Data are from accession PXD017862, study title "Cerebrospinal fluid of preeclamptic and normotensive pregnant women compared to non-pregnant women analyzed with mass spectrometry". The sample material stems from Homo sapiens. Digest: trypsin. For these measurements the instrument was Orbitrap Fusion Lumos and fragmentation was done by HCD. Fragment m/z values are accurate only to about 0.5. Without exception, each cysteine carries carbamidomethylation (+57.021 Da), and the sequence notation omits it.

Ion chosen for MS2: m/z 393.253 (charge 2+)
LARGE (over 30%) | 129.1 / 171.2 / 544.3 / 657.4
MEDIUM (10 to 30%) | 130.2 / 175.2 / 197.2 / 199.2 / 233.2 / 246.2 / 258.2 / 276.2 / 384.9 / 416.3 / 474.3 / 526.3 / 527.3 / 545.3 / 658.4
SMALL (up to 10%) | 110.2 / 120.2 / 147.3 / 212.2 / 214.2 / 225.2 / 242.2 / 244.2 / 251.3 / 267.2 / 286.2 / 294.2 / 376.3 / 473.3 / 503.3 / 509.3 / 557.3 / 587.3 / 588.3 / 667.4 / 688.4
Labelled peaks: y1 +R 175.2, y4 +KLG 473.3, y5 +A 544.3, y6 +L 657.4, b2 +QL 242.2, b2-NH3 225.2, a5 or y5-H2O 526.3, y5 isotope 545.3, y6 isotope 658.4
Best candidate: QLAKLGR (confidence 60%); QLAGKLR (confidence 20%)
Neutral mass: 784.491 Da